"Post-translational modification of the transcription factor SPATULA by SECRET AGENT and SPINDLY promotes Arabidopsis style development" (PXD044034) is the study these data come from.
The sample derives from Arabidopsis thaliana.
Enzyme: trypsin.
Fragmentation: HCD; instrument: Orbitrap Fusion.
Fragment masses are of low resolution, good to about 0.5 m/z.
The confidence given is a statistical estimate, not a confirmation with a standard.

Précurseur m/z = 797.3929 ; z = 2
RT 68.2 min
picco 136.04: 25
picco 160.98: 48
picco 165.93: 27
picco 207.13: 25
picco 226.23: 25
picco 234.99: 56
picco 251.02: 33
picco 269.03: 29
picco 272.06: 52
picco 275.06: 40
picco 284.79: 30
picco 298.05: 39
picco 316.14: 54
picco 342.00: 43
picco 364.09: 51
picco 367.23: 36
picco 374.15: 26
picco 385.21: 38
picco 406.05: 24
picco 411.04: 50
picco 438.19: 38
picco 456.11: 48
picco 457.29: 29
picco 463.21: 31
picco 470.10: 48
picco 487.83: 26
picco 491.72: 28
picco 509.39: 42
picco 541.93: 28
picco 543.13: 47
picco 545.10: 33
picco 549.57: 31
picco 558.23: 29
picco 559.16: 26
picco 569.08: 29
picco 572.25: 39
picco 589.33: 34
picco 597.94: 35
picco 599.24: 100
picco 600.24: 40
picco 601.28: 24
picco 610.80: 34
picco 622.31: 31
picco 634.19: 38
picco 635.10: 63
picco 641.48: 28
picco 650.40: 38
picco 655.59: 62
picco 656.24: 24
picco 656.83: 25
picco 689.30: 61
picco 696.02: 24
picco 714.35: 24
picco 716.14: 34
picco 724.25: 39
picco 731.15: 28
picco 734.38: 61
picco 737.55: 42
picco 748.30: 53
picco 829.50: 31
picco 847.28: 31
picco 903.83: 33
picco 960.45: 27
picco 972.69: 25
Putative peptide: VGDFSEVLIGGGSGSAAA
Confidence in the match: 0.90
Modifications: none
Chemical formula: C68H108N18O26
Theoretical neutral mass: 1592.7682 Da
Precursor error: +1.9 ppm
Intensity explained: 15%
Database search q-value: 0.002
Peptide ends: one end was not made by the enzyme
Stretches of unproven order: V1-D3, F4-E6, S13-A16
What each peak is: 635.10 is b6; 734.38 is b7; 272.06 is b3; 160.98 is y2; 634.19 is y9; 847.28 is b8; 463.21 is y6; 960.45 is b9